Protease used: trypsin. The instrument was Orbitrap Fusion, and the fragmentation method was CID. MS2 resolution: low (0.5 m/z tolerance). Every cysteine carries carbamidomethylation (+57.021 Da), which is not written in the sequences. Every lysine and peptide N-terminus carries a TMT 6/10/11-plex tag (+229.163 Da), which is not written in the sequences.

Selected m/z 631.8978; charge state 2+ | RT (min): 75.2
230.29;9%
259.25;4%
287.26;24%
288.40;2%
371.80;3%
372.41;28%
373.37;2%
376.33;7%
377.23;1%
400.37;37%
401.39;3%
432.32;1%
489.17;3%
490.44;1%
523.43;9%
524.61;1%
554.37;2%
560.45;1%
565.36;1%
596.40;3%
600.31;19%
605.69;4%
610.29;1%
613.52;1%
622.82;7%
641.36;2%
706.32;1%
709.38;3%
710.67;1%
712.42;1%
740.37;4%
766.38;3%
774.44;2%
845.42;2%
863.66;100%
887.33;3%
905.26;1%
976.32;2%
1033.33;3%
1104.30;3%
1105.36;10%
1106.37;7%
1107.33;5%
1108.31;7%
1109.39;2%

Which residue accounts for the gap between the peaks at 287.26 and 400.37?
Subtraction gives 113.11, which matches the residue mass of leucine or isoleucine (L/I) (113.08).

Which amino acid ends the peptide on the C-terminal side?
Lysine, i.e. K.

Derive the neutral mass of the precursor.
Applying (m/z − 1.00728) × 2 yields 1261.781 Da.

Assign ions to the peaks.
376.33 -> y1 +K; 523.43 -> y2 +F; 709.38 -> y4 +SV; 766.38 -> y5 +G; 863.66 -> y6 +P; 287.26 -> b1 +G; 400.37 -> b2 +I; 554.37 -> b4 +PG; 740.37 -> b6 +SV; 845.42 -> y6-18; 259.25 -> a1; 372.41 -> a2; 377.23 -> y1 isotope; 401.39 -> b2 isotope; 524.61 -> y2 isotope

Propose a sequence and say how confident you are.
* GIPGSVFK (almost certain, 99%)

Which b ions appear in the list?
b1, b2, b4 and b6.